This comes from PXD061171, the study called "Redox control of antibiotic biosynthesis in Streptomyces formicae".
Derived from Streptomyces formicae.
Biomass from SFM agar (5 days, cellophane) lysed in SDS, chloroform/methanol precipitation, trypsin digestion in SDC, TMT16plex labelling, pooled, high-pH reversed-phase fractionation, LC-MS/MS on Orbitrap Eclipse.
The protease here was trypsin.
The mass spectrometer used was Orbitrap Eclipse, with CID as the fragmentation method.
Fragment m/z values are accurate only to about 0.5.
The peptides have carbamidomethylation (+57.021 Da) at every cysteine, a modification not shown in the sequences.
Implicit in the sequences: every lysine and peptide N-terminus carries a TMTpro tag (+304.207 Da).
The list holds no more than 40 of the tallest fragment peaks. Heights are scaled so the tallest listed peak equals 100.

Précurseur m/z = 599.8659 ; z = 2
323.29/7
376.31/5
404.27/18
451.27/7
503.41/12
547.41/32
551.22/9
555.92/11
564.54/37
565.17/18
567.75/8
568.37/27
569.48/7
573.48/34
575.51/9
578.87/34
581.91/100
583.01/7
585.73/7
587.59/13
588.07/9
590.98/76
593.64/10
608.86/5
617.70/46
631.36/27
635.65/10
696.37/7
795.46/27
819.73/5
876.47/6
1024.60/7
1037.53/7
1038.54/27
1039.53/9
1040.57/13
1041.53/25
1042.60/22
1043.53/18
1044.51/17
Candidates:
1. VVQPPAQR	0.98
Modifications: only the fixed ones | Chemical formula: C47[13C]7H92N14[15N]2O14 | Monoisotopic mass: 1197.7154 Da | Share of listed intensity explained: 29% | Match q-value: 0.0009 | Taxon: Streptomyces formicae | Measured neutral mass: 1197.717 Da
Annotation: 376.31 (a1), 404.27 (b1), 503.41 (b2), 551.22 (y5-NH3), 568.37 (y5), 569.48 (y5 iso1), 590.98 (precursor-H2O²⁺), 631.36 (b3), 696.37 (y6), 795.46 (y7), 1024.60 (b7)